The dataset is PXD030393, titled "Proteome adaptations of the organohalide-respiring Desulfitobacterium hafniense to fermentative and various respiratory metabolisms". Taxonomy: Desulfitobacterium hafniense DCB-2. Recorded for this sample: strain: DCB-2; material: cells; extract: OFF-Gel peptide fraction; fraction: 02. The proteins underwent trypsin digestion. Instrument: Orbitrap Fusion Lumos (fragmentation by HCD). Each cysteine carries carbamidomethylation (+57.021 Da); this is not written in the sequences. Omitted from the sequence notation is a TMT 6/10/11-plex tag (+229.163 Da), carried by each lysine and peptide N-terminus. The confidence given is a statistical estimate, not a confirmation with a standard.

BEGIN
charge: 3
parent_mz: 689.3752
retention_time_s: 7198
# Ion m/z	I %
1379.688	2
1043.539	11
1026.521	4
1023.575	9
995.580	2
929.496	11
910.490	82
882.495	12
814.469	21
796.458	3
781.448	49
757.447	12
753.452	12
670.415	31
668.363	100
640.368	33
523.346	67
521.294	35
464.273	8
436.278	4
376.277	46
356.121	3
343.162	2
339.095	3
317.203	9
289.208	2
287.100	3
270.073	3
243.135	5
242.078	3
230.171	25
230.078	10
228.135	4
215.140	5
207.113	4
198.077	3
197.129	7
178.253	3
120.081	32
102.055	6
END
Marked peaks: y1+ +K = 376.277, y2+ +F = 523.346, y3+ +F = 670.415, y4+ +S = 757.447, y5+ +G = 814.469, y6+ +D = 929.496, y7+ +N = 1043.539, b1+ +S = 317.203, b2+ +F = 464.273, b3+ +G = 521.294, b4+ +F = 668.363, b5+ +I = 781.448, b6+ +E = 910.490, b7+ +I = 1023.575, y5-H2O+ = 796.458, y7-NH3+ = 1026.521, a1+ = 289.208, a2+ = 436.278, a4+ = 640.368, a5+ = 753.452, a6+ = 882.495, a7+ = 995.580, int(IE-CO) = 215.140, int(IN) = 228.135, int(ND) = 230.078, int(IE) = 243.135, int(NDG) = 287.100, int(IND) = 343.162, imm. E = 102.055, imm. F = 120.081, intact tag = 230.171
Peptide candidates:
  SFGFIEINDGSFFK - confident
Mods: only the fixed ones
Formula: C93[13C]8H146N18[15N]2O26
Calculated mass: 2065.0926 Da
Precursor error: +5.4 ppm
Intensity explained: 96%
Cleavages seen: 13 of 13
Neutral mass: 2065.104 Da
Residues the ladder does not order: none